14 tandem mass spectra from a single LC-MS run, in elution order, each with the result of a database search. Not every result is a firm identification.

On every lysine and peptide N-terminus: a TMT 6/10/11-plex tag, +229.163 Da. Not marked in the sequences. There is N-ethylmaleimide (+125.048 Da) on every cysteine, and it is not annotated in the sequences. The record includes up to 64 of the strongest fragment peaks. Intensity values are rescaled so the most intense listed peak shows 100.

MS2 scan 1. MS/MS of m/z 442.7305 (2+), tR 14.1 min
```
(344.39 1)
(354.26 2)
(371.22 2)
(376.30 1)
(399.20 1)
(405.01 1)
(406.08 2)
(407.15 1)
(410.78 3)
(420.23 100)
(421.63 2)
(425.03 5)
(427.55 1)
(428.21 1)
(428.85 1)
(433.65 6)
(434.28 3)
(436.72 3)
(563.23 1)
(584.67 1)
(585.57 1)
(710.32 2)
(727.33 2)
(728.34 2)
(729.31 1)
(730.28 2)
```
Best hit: no reliable match

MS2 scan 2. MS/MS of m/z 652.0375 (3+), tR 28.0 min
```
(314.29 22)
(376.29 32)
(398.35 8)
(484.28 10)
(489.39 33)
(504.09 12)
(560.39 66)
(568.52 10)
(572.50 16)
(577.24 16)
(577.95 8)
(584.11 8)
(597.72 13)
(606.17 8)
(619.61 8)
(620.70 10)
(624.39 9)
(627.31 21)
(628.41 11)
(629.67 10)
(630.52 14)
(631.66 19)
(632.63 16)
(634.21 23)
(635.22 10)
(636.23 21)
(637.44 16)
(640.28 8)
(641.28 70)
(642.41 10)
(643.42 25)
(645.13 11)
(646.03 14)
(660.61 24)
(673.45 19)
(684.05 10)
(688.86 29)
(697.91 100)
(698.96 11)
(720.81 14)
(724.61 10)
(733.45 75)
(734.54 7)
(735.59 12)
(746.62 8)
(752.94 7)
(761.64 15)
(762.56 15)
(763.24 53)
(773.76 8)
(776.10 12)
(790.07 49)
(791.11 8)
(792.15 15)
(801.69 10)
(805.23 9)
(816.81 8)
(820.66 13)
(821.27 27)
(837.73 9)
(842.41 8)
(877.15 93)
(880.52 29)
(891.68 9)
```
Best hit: WHNQATGEQIAIK (confident, 99%)
Molecular formula: C82[13C]8H142N22[15N]2O24
Precursor mass error: +3.5 ppm
Taxon: Mus musculus
Peak assignments: 697.91 b(10)²⁺; 733.45 b(11)²⁺; 641.28 b(9)²⁺; 560.39 y(3); 790.07 b(12)²⁺; 489.39 y(2); 376.29 y(1); 673.45 y(4); 577.24 b(8)²⁺; 801.69 y(5); 484.28 b(6)²⁺; 398.35 b(4)²⁺

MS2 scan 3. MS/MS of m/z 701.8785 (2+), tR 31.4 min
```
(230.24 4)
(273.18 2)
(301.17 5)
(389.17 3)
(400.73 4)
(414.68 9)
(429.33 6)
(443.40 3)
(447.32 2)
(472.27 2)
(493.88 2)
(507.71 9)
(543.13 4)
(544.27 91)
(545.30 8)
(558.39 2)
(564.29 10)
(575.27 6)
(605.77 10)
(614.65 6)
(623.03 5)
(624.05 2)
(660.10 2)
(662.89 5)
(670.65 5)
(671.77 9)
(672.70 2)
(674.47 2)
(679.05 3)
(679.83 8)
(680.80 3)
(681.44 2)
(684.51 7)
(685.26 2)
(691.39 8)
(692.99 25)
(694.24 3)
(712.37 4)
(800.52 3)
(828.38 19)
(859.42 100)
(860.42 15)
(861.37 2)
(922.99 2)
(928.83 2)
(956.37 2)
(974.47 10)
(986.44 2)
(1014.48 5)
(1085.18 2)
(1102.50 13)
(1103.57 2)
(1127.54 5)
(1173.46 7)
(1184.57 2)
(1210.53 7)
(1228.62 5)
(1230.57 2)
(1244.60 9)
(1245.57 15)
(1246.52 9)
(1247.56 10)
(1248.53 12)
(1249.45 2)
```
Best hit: AQDFHWLTR (confident, 99%)
Molecular formula: C62[13C]4H96N17[15N]O16
Precursor mass error: +4.9 ppm
Taxon: Mus musculus
Peak assignments: 859.42 y(6); 544.27 b(3); 692.99 parent-H2O²⁺; 828.38 b(5); 860.42 y(6) iso1; 1102.50 y(8); 605.77 b(8)-H2O²⁺; 564.29 b(7)²⁺; 974.47 y(7); 414.68 b(5)²⁺; 507.71 b(6)²⁺; 691.39 b(4); 545.30 b(3) iso1; 1210.53 b(8)-H2O; 575.27 y(4); 429.33 b(2); 301.17 b(1); 1127.54 b(7); 1014.48 b(6); 1228.62 b(8); 712.37 y(5); 389.17 y(3); 986.44 a(6); 273.18 a(1); 956.37 y(7)-H2O; 1103.57 y(8) iso1

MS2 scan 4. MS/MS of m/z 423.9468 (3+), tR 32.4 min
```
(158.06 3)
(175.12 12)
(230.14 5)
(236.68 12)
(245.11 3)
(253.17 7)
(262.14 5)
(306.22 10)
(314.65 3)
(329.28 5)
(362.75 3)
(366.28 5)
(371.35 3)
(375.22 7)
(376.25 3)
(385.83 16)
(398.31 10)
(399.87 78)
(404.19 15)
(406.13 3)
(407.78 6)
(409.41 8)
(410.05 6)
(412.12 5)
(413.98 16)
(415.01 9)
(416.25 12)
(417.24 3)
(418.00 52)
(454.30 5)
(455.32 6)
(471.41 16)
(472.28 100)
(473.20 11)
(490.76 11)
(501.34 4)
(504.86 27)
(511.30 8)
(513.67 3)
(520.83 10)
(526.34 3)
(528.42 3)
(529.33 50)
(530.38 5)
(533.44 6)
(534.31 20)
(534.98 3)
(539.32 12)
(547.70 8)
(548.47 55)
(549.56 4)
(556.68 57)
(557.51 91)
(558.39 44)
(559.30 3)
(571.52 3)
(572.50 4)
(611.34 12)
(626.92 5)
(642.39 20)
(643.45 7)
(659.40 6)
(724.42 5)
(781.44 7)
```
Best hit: VSLLRPLSR (confident, 99%)
Molecular formula: C54[13C]4H105N16[15N]O14
Precursor mass error: +4.3 ppm
Peak assignments: 472.28 y(4); 399.87 b(5)²⁺; 548.47 b(8)²⁺; 418.00 parent-H2O³⁺; 529.33 b(3); 504.86 b(7)²⁺; 642.39 b(4); 471.41 y(8)²⁺; 236.68 y(4)²⁺; 611.34 y(5)-NH3; 175.12 y(1); 539.32 b(8)-H2O²⁺; 416.25 b(2); 473.20 y(4) iso1; 398.31 b(2)-H2O; 511.30 b(3)-H2O; 643.45 b(4) iso1; 375.22 y(3); 329.28 b(1); 530.38 b(3) iso1; 454.30 y(4)-H2O; 262.14 y(2); 501.34 a(3); 158.06 y(1)-NH3; 371.35 y(6)²⁺; 245.11 y(2)-NH3; 417.24 b(2) iso1

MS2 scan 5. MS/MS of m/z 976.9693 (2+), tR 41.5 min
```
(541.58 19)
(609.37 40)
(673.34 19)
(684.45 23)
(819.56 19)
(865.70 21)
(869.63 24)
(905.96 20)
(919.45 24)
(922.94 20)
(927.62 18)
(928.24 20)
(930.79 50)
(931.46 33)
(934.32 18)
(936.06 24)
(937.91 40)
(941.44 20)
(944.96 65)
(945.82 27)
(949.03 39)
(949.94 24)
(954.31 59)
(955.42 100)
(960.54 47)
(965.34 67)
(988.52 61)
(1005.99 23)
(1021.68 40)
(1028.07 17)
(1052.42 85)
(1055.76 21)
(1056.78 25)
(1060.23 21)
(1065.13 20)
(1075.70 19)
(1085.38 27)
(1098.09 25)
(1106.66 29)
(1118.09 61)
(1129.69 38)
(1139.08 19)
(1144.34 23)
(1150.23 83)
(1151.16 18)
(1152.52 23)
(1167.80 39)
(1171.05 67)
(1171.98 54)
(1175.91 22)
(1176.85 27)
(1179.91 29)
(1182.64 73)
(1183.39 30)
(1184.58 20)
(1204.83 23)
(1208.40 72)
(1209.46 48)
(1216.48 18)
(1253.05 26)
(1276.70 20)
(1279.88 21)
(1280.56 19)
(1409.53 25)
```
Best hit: GSVAEAEDCYNTALR (probable, 90%)
Molecular formula: C79[13C]4H130N21[15N]O30S
Precursor mass error: +4.7 ppm
Taxon: Mus musculus
Peak assignments: 965.34 y(7); 988.52 b(8); 1209.46 y(9); 1409.53 y(11); 673.34 b(5); 1280.56 y(10); 1216.48 b(9)

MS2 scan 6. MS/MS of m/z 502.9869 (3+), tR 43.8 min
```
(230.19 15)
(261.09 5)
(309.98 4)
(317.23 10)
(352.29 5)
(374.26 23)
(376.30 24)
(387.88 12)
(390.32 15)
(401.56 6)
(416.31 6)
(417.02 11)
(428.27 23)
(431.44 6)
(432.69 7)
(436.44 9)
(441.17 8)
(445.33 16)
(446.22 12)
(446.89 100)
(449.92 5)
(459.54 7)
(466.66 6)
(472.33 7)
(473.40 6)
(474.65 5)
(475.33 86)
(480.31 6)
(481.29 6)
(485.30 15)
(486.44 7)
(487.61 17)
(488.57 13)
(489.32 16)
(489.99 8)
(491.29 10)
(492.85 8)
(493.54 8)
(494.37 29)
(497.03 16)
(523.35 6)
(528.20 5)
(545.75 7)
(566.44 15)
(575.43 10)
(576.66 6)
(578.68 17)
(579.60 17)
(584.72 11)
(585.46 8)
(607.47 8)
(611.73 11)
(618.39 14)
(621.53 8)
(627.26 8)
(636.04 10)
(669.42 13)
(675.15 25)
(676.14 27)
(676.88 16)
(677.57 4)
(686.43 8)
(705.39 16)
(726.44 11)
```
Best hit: RLFGVSLEK (probable, 90%)
Molecular formula: C64[13C]8H121N15[15N]2O17
Precursor mass error: +3.5 ppm
Taxon: Mus musculus
Peak assignments: 376.30 y(1); 705.39 y(4); 445.33 b(6)²⁺; 566.44 b(8)²⁺; 618.39 y(3); 481.29 b(2)-H2O; 431.44 y(6)²⁺; 352.29 b(4)²⁺

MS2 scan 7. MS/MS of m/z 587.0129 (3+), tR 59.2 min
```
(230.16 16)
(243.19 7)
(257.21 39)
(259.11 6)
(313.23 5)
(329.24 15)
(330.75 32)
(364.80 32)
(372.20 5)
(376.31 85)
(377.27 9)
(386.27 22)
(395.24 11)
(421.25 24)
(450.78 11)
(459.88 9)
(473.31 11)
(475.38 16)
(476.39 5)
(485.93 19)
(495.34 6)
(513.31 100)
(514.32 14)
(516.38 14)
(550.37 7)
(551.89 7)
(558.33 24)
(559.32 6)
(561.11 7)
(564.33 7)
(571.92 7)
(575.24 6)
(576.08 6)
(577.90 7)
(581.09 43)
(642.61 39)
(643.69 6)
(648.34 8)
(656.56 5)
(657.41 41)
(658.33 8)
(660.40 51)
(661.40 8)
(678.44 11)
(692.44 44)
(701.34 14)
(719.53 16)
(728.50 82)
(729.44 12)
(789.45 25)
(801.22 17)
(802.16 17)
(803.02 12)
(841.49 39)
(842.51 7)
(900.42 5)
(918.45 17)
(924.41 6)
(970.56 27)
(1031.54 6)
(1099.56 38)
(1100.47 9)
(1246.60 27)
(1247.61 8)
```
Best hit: SLQVALEEFHK (confident, 99%)
Molecular formula: C75[13C]8H133N17[15N]2O22
Precursor mass error: +4.9 ppm
Taxon: Mus musculus
Peak assignments: 513.31 y(2); 376.31 y(1); 728.50 b(5); 660.40 y(3); 692.44 b(10)²⁺; 581.09 parent-H2O³⁺; 657.41 b(4); 257.21 y(2)²⁺; 841.49 b(6); 1099.56 b(8); 330.75 y(3)²⁺; 364.80 b(5)²⁺; 1246.60 b(9); 970.56 b(7); 789.45 y(4); 558.33 b(3); 421.25 b(6)²⁺; 485.93 b(7)²⁺; 918.45 y(5); 329.24 b(4)²⁺; 516.38 y(6)²⁺; 514.32 y(2) iso1; 729.44 b(5) iso1; 395.24 y(4)²⁺ or y(8)-H2O³⁺; 450.78 y(5)-H2O²⁺; 459.88 y(5)²⁺; 377.27 y(1) iso1; 1100.47 b(8) iso1; 661.40 y(3) iso1; 1247.61 b(9) iso1; 658.33 b(4) iso1; 842.51 b(6) iso1; 550.37 b(8)²⁺; 551.89 y(7)²⁺; 559.32 b(3) iso1; 1031.54 y(6); 495.34 y(2)-H2O; 900.42 y(5)-H2O

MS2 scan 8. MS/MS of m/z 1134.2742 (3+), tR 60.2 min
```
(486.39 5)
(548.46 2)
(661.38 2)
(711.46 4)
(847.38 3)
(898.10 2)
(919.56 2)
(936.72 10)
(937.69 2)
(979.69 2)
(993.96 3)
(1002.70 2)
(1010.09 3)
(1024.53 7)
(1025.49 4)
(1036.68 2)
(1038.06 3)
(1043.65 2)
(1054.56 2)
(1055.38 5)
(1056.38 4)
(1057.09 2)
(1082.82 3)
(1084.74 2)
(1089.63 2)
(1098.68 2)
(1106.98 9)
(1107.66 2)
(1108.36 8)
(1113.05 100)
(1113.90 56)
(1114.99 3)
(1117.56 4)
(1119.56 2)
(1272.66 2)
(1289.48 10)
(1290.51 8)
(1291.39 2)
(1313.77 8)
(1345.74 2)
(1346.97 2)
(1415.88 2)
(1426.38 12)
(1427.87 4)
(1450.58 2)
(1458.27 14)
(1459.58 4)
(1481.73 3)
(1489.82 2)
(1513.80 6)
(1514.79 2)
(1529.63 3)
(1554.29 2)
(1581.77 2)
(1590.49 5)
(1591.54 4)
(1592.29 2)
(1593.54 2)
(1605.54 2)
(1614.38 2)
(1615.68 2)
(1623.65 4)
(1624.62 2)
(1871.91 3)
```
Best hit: QQPQPFVQSM[+15.9949]LPQKPHFGAVEETFR (probable, 90%)
Molecular formula: C149[13C]8H240N38[15N]2O42S
Precursor mass error: +6.0 ppm
Taxon: Mus musculus
Peak assignments: 1458.27 y(23)²⁺; 1289.48 y(11); 936.72 y(14)²⁺; 1290.51 y(11) iso1; 486.39 b(2); 1055.38 y(9); 1871.91 y(14); 1529.63 b(11); 1345.74 y(21)²⁺; 1489.82 b(22)²⁺; 1054.56 b(7)

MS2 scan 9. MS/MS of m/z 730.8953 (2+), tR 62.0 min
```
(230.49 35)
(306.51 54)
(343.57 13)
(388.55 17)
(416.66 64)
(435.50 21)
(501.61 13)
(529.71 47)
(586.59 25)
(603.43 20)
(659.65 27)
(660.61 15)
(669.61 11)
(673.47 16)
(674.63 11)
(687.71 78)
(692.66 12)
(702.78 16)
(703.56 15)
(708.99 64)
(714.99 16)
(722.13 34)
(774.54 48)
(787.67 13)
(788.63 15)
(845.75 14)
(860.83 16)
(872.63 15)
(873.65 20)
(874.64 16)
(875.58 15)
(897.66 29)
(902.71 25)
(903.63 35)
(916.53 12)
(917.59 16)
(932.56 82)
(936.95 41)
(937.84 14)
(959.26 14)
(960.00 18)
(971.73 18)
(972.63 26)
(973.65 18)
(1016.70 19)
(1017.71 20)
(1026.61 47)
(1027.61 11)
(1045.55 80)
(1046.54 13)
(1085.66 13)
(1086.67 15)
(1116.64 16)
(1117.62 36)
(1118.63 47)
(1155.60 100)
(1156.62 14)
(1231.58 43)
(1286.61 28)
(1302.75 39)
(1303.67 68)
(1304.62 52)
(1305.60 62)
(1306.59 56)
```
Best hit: WLGTPIEEMR (confident, 99%)
Molecular formula: C63[13C]4H106N15[15N]O18S
Precursor mass error: +4.4 ppm
Taxon: Mus musculus
Peak assignments: 1155.60 b(8); 932.56 y(8); 1045.55 y(9); 687.71 b(4); 306.51 y(2); 774.54 y(6); 1026.61 b(7); 722.13 parent-H2O²⁺; 897.66 b(6); 1286.61 b(9); 586.59 b(3); 435.50 y(3); 1156.62 b(8) iso1; 1046.54 y(9) iso1; 501.61 a(2); 669.61 b(4)-H2O; 1027.61 b(7) iso1

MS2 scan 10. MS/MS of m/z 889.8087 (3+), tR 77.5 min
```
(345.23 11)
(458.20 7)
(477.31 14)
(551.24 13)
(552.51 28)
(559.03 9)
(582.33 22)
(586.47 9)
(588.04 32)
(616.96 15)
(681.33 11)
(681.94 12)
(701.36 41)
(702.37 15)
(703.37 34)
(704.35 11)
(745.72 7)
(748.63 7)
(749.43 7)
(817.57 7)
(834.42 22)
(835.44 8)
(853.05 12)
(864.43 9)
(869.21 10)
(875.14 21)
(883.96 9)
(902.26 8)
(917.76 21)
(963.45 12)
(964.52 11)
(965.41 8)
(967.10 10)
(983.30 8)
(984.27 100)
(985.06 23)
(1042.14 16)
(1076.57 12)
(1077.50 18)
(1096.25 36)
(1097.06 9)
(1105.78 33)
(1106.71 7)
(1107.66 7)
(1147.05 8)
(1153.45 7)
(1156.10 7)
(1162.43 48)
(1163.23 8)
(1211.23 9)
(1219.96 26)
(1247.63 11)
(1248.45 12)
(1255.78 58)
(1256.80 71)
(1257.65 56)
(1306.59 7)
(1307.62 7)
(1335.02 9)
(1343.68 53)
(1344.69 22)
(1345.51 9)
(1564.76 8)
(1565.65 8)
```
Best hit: DLGADYVLTEEELRMPETK (confident, 99%)
Molecular formula: C111[13C]8H193N25[15N]2O39S
Precursor mass error: +6.1 ppm
Taxon: Mus musculus
Peak assignments: 984.27 y(14)²⁺; 1162.43 y(18)²⁺; 701.36 b(5); 1096.25 b(17)²⁺; 703.37 y(4); 1105.78 y(17)²⁺; 552.51 y(7)²⁺; 834.42 y(5); 917.76 b(14)²⁺; 1077.50 y(16)²⁺; 616.96 y(8)²⁺; 702.37 b(5) iso1; 477.31 y(2); 853.05 y(12)²⁺; 1076.57 b(8); 963.45 b(7); 345.23 b(1); 681.33 y(9)²⁺; 704.35 y(4) iso1; 586.47 b(4); 864.43 b(6); 883.96 parent-H2O³⁺; 835.44 y(5) iso1; 1565.65 b(12) iso1; 1147.05 b(18)²⁺; 1564.76 b(12); 983.30 b(15)²⁺; 745.72 y(10)²⁺; 458.20 b(2); 817.57 y(5)-NH3; 1307.62 b(10) iso1; 1306.59 b(10)

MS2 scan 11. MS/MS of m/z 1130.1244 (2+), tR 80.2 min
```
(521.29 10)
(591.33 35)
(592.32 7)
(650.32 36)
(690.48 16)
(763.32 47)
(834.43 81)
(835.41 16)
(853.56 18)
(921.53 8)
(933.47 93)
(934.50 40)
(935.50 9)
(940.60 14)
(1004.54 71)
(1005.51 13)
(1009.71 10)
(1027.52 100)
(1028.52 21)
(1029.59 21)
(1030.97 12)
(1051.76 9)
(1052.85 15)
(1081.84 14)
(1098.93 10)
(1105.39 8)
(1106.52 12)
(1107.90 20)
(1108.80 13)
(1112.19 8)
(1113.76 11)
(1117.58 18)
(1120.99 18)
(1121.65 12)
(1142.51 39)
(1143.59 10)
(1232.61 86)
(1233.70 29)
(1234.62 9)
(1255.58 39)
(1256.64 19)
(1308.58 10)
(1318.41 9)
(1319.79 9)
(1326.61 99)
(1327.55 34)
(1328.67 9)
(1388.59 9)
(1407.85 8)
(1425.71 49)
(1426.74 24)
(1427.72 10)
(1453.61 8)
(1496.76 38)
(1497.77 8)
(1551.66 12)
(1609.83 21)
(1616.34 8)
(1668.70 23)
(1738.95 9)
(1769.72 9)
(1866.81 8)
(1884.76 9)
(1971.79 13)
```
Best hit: YQELAVALDSSYVTNK (confident, 99%)
Molecular formula: C96[13C]8H165N21[15N]2O32
Precursor mass error: +6.3 ppm
Taxon: Mus musculus
Peak assignments: 1027.52 y(7); 1326.61 y(10); 933.47 b(6); 1232.61 b(9); 834.43 b(5); 1004.54 b(7); 1425.71 y(11); 763.32 b(4); 934.50 b(6) iso1; 1255.58 y(9); 1142.51 y(8); 1496.76 y(12); 650.32 b(3); 591.33 y(3); 1327.55 y(10) iso1; 1233.70 b(9) iso1; 1426.74 y(11) iso1; 1668.70 b(13); 1028.52 y(7) iso1; 1609.83 y(13); 1256.64 y(9) iso1; 1117.58 b(8); 1120.99 parent-H2O²⁺; 853.56 y(5); 690.48 y(4); 940.60 y(6); 1005.51 b(7) iso1; 1551.66 b(12)-H2O; 521.29 b(2); 1143.59 y(8) iso1; 1308.58 y(10)-H2O; 1319.79 b(10); 1738.95 y(14); 1769.72 b(14); 1388.59 b(11)-H2O; 1497.77 y(12) iso1; 592.32 y(3) iso1

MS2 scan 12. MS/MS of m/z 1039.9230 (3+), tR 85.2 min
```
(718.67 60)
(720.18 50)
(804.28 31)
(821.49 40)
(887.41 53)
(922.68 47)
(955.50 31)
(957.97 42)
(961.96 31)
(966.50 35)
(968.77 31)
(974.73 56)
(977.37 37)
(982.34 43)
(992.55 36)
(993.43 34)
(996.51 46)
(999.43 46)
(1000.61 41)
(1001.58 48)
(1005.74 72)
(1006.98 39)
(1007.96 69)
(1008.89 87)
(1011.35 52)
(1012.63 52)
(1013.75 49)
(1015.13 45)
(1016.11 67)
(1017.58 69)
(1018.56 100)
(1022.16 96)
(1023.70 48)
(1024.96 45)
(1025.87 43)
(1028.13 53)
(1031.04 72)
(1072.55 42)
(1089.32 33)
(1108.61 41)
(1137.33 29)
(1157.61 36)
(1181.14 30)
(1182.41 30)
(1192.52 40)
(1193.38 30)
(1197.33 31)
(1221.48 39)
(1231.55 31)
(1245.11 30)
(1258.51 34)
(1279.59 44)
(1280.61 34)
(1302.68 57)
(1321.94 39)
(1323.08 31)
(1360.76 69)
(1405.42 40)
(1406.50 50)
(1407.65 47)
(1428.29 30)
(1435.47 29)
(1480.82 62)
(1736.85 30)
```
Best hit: SGVEKDLDEVLQTHSVFVNVSK (probable, 90%)
Molecular formula: C130[13C]12H232N31[15N]3O43
Precursor mass error: +4.7 ppm
Taxon: Mus musculus
Peak assignments: 1005.74 b(14)²⁺; 1302.68 b(8); 922.68 y(6); 1108.61 y(8); 966.50 y(15)²⁺

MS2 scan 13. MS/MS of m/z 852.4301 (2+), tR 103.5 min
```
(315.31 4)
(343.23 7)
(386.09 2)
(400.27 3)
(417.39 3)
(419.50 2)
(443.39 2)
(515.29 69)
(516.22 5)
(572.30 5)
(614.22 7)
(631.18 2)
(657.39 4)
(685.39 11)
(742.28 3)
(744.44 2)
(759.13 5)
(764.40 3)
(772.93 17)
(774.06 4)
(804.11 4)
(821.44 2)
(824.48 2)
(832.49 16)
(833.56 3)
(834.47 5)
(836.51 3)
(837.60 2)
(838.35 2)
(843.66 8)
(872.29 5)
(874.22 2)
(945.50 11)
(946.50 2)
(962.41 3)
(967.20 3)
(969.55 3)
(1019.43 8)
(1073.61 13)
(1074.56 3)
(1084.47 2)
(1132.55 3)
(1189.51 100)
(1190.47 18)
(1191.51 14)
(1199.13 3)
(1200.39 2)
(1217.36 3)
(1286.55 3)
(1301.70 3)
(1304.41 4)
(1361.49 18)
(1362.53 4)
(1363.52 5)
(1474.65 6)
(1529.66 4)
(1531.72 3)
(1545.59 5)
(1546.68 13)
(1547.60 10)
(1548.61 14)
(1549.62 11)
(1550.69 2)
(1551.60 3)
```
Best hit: LGDGLFLQCCR (confident, 99%)
Molecular formula: C72[13C]4H119N18[15N]O21S2
Precursor mass error: +4.8 ppm
Taxon: Mus musculus
Peak assignments: 1189.51 y(8); 515.29 b(3); 1361.49 y(10); 1190.47 y(8) iso1; 832.49 b(6); 1073.61 b(8); 945.50 b(7); 685.39 b(5); 1019.43 y(6); 614.22 y(3)-NH3; 343.23 b(1); 872.29 y(5); 759.13 y(4); 516.22 b(3) iso1; 572.30 b(4); 657.39 a(5); 1529.66 b(10); 315.31 a(1); 1362.53 y(10) iso1; 400.27 b(2); 1074.56 b(8) iso1; 833.56 b(6) iso1; 1301.70 b(9); 1132.55 y(7); 1286.55 y(9)-H2O; 742.28 y(4)-NH3; 946.50 b(7) iso1; 631.18 y(3); 386.09 y(2)-NH3

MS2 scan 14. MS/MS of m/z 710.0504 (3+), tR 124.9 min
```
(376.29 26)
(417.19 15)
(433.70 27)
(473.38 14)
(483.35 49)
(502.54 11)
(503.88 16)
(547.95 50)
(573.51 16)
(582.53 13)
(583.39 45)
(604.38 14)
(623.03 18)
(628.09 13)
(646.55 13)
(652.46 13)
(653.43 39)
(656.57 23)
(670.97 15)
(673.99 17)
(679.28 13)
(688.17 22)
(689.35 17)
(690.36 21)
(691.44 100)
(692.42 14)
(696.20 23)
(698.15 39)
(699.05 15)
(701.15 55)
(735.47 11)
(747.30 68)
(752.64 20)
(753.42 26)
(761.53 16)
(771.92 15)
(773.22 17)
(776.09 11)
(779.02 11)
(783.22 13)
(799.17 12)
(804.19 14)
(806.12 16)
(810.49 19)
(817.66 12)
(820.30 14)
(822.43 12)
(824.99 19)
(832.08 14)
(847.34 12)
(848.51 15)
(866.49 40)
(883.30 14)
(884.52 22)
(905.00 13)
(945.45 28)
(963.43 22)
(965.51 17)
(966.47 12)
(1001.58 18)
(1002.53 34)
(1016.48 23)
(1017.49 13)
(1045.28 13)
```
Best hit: no peptide assigned

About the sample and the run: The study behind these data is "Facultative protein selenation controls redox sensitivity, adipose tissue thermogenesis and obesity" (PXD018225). organism=Mus musculus. Cleaved with trypsin. Instrument and fragmentation method: LTQ Orbitrap Velos, CID. Fragment tolerance: 0.5 m/z.